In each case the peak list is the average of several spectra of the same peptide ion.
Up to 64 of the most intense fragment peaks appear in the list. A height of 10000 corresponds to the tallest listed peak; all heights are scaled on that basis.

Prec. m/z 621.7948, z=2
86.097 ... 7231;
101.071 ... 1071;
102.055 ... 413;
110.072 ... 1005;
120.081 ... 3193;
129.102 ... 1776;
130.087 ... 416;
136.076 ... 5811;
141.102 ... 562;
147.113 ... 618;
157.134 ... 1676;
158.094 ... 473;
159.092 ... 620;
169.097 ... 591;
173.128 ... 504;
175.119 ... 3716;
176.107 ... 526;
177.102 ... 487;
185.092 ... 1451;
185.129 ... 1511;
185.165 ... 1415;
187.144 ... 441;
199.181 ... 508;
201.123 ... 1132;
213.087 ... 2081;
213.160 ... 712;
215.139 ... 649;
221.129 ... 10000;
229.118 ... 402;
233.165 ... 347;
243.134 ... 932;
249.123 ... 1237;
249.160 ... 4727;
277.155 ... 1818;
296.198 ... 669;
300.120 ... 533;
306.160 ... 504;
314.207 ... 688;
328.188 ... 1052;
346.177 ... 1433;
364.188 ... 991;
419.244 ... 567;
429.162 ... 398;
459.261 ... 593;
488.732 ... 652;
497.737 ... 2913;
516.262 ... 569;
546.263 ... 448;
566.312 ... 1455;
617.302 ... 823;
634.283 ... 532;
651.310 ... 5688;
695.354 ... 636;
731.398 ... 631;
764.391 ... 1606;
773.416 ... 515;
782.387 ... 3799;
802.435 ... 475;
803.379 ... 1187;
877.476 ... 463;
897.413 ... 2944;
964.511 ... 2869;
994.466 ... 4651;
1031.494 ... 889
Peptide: TFPDSEFLMR
Probability: 99%
Mods: none
Intensity explained: 50%
Bonds covered: 8 of 9
Taxon: Escherichia coli
Matched peaks:
86.097 ... 7231 Imm-L/I;
101.071 ... 1071 unknown;
102.055 ... 413 Imm-E;
110.072 ... 1005 unknown;
120.081 ... 3193 Imm-F;
129.102 ... 1776 unknown;
130.087 ... 416 unknown;
136.076 ... 5811 unknown;
141.102 ... 562 unknown;
147.113 ... 618 unknown;
157.134 ... 1676 unknown;
158.094 ... 473 y1-NH3;
159.092 ... 620 unknown;
169.097 ... 591 unknown;
173.128 ... 504 unknown;
175.119 ... 3716 y1;
176.107 ... 526 unknown;
177.102 ... 487 unknown;
185.092 ... 1451 int PD-CO;
185.129 ... 1511 unknown;
185.165 ... 1415 unknown;
187.144 ... 441 unknown;
199.181 ... 508 unknown;
201.123 ... 1132 unknown;
213.087 ... 2081 int PD;
213.160 ... 712 unknown;
215.139 ... 649 unknown;
221.129 ... 10000 a2;
229.118 ... 402 unknown;
233.165 ... 347 unknown;
243.134 ... 932 unknown;
249.123 ... 1237 b2;
249.160 ... 4727 unknown;
277.155 ... 1818 unknown;
296.198 ... 669 unknown;
300.120 ... 533 int PDS;
306.160 ... 504 y2;
314.207 ... 688 unknown;
328.188 ... 1052 unknown;
346.177 ... 1433 b3;
364.188 ... 991 unknown;
419.244 ... 567 y3;
429.162 ... 398 int PDSE;
459.261 ... 593 unknown;
488.732 ... 652 y8-H2O++;
497.737 ... 2913 y8++;
516.262 ... 569 unknown;
546.263 ... 448 unknown;
566.312 ... 1455 y4;
617.302 ... 823 unknown;
634.283 ... 532 unknown;
651.310 ... 5688 unknown;
695.354 ... 636 y5;
731.398 ... 631 unknown;
764.391 ... 1606 unknown;
773.416 ... 515 unknown;
782.387 ... 3799 y6;
802.435 ... 475 unknown;
803.379 ... 1187 unknown;
877.476 ... 463 unknown;
897.413 ... 2944 y7;
964.511 ... 2869 unknown;
994.466 ... 4651 y8;
1031.494 ... 889 unknown

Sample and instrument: This sample is of Escherichia coli origin. Ion dissociation was performed by HCD.